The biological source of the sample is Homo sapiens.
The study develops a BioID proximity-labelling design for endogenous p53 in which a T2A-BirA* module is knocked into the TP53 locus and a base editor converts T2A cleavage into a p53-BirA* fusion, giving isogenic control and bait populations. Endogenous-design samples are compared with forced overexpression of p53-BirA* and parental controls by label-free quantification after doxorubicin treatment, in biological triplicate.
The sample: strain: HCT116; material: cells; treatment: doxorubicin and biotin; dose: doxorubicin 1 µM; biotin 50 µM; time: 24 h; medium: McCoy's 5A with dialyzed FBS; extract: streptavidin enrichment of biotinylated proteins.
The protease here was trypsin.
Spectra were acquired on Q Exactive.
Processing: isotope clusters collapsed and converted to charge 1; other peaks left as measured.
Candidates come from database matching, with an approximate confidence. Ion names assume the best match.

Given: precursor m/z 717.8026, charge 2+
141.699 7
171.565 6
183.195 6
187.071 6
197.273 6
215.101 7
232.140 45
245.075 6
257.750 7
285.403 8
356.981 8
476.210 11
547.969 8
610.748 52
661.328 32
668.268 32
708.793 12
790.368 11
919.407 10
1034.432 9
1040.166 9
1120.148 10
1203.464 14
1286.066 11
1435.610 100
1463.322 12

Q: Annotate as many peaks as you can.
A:
ion	m/z
y2+ +GR	232.140
y4+ +ED	476.210
y6+ +GK	661.328
y7+ +E	790.368
y8+ +E	919.407
y9+ +D	1034.432
y11++ +GE	610.748
y12++ +D	668.268
b2+ +VD	215.101
b11+	1203.464
parent-H2O++	708.793
int. GE	187.071
int. ED	245.075

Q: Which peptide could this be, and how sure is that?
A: VDGEDEEGKEDGR [secure, 99%]

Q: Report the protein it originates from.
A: A-kinase anchor protein 8-like (AKAP8L, Q9ULX6), residues 328 to 340.

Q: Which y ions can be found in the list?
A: y2, y4, y6, y7, y8, y9, y11 and y12.